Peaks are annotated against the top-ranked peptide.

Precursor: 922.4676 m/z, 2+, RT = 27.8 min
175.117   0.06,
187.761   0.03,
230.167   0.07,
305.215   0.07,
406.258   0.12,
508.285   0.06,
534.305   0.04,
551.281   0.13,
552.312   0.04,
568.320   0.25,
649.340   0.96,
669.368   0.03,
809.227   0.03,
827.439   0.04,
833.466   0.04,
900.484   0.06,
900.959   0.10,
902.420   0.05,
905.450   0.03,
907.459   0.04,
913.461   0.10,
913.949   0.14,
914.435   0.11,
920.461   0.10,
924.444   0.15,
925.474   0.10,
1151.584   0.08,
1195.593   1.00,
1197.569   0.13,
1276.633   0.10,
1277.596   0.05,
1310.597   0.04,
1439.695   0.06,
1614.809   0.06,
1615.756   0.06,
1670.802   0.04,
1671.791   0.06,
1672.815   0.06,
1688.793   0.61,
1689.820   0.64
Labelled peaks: y1 at 175.117, y5 at 568.320, y6 at 669.368, y8 at 827.439, y12 at 1195.593, b1 at 406.258, b3 at 649.340, b6 at 920.461, b10 at 1276.633, y9-NH3 at 907.459, precursor-H2O²⁺ at 913.461, precursor-NH3²⁺ at 913.949, internal PGTTPP at 551.281, whole tag at 305.215
Rank 1: (tmtpro)-TQDPSSPGTTPPQAR 0.99
Modified residues: a TMTpro tag on the N-terminus
Elemental formula: C71[13C]7H127N21[15N]2O28
Calculated monoisotopic mass: 1842.9396 Da
Precursor error: -10.3 ppm
Explained intensity: 53%
From protein: Chromatin assembly factor 1 subunit B (CHAF1B, Q13112)
Protein positions: 424-438
Species: Homo sapiens
Neutral mass: 1842.921 Da

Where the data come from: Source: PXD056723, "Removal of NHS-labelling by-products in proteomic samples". The study's record names Homo sapiens and Bos taurus. The enzyme used for digestion was trypsin. Setup: Orbitrap Ascend, HCD.